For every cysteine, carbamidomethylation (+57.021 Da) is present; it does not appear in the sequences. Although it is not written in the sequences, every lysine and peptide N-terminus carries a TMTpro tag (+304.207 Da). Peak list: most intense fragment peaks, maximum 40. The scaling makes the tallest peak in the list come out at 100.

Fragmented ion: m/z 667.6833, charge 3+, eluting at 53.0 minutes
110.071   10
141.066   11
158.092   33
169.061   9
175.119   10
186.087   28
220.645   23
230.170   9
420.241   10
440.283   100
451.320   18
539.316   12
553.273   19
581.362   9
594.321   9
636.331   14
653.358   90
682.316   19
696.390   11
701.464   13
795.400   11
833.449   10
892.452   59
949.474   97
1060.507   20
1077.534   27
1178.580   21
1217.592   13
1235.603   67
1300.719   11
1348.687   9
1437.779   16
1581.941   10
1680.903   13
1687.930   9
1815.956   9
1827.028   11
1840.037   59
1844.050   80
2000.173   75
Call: NAYIGTQGPLENTYR (99%)
Modified residues: only the fixed ones; Mass error: -0.4 ppm; Explained intensity: 50%; Cleavages seen: 10 of 14; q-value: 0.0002; Protein's organism: Rattus norvegicus; Measured neutral mass: 2000.028 Da; Residues whose order the peaks leave open: N1-Y3, N12-Y14
Peak labels: 158.092: y1-NH3; 175.119: y1; 186.087: internal-QG; 553.273: y4; 636.331: b3-NH3; 653.358: b3; 682.316: y5; 795.400: y6; 892.452: y7; 949.474: y8; 1060.507: y9-NH3; 1077.534: y9; 1178.580: y10; 1217.592: y11-H2O; 1235.603: y11; 1348.687: y12

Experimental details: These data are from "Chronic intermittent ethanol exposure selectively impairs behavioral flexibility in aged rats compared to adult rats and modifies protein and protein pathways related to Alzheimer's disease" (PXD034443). The biological material was derived from Rattus norvegicus. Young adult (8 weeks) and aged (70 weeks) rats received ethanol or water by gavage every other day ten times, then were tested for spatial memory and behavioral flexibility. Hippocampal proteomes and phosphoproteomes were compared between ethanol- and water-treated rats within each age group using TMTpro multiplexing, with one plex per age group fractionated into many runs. Sample details: material: hippocampus; time: young adult (8 weeks old at start); tmt mix: ethanol gavage and water gavage rats; fraction: 2. Proteolytic enzyme: trypsin. Acquisition instrument: Q Exactive HF.